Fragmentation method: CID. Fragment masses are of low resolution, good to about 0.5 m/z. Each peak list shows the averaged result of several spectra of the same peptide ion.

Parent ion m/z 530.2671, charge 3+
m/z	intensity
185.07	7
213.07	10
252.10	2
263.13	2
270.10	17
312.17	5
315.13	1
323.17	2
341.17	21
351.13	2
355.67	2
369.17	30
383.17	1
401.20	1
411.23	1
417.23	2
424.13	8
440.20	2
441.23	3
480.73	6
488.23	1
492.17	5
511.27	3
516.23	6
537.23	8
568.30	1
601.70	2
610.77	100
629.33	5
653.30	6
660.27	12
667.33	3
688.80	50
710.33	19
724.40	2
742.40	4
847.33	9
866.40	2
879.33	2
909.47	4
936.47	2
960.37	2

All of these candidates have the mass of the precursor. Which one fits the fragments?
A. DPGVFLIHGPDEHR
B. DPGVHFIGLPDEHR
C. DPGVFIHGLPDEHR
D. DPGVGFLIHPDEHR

A, i.e. DPGVFLIHGPDEHR. The b and y ions that match come to 22 for A, 10 for B, 15 for C and 10 for D.

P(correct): 99%
Annotated peaks: y2 312.17 | y3 441.23 | y5 653.30 | y6 710.33 | y6 2+ 355.67 | y7 847.33 | y8 2+ 480.73 | y9 2+ 537.23 | y10 2+ 610.77 | y11 2+ 660.27 | y12 2+ 688.80 | b2 213.07 | b3 270.10 | b4 369.17 | b5 516.23 | b6 629.33 | b7 742.40 | b8 879.33 | b8 2+ 440.20 | b9 936.47 | b4-H2O 351.13 | a2 185.07 | a4 341.17